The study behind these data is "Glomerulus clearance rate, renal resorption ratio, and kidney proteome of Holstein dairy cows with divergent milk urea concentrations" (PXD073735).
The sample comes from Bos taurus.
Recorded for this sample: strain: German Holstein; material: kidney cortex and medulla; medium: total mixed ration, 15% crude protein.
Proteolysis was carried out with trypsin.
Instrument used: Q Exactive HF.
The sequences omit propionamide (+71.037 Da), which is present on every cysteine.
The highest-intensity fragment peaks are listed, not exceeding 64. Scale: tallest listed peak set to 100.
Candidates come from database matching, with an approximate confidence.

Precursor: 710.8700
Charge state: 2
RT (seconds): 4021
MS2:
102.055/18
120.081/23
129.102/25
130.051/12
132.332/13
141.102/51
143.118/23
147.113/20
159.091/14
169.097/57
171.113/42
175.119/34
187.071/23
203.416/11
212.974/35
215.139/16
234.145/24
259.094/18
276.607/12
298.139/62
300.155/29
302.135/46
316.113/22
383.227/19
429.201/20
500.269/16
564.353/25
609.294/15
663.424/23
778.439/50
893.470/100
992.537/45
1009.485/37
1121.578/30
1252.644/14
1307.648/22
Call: LGEEVDDVYLIR (99%)
Formula: C63H101N15O22
Theoretical neutral mass: 1419.7246 Da
Precursor error: +0.6 ppm
Share of listed intensity explained: 50%
Source protein: G-rich sequence factor 1 (GRSF1, A0AAF6DM24)
Organism: Bos taurus
Matched peaks: imm(E) 102.055 | a2+ 143.118 | b2+ 171.113 | y1+ 175.119 | int GE 187.071 | int EE 259.094 | b3+ 300.155 | int GEE 316.113 | b4+ 429.201 | y4+ 564.353 | y5+ 663.424 | y6+ 778.439 | y7+ 893.470 | y8+ 992.537 | y9+ 1121.578 | y11+ 1307.648